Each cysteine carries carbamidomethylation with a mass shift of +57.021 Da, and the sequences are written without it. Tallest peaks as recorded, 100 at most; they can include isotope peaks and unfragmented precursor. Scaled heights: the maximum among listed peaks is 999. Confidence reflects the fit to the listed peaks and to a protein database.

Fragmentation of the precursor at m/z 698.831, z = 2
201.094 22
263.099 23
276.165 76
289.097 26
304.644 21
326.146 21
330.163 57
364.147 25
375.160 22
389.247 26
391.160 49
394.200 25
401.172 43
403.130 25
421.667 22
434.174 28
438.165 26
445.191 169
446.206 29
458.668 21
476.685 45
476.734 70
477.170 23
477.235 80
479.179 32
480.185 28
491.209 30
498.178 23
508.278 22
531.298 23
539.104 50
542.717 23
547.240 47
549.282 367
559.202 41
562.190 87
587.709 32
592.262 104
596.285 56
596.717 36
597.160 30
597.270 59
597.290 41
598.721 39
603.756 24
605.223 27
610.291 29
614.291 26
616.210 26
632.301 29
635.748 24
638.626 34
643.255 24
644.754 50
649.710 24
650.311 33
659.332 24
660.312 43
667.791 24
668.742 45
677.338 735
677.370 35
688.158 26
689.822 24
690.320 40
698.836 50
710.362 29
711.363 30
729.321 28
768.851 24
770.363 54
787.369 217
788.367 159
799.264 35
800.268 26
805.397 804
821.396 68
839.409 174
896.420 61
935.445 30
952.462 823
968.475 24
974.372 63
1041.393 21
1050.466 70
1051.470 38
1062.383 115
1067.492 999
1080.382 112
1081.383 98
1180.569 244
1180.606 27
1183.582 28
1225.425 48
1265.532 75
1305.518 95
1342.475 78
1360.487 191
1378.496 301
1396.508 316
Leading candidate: TDIDFQQCITR, 99%
PTMs: only the fixed ones | Calculated mass: 1395.6453 Da | Matched intensity: 55% | Bond coverage: 8 of 10
Fragment assignments: internal-DF at 263.099, y2 at 276.165, internal-QC at 289.097, b3 at 330.163, y3 at 389.247, internal-DFQ at 391.160, y6-H2O²⁺ at 394.200, b4 at 445.191, y7²⁺ at 476.734, y7²⁺ isotope at 477.235, internal-DIDF at 491.209, y4 at 549.282, b5 at 592.262, y5-H2O at 659.332, y5-NH3 at 660.312, y5 at 677.338, prec-H2O²⁺ at 689.822, prec-NH3²⁺ at 690.320, y6 at 805.397, y7-NH3 at 935.445, y7 at 952.462, y8-NH3 at 1050.466, y8-NH3 isotope at 1051.470, y8 at 1067.492, y9 at 1180.569

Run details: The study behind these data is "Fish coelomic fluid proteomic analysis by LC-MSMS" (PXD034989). The protease used was trypsin. The spectra were recorded on timsTOF Pro.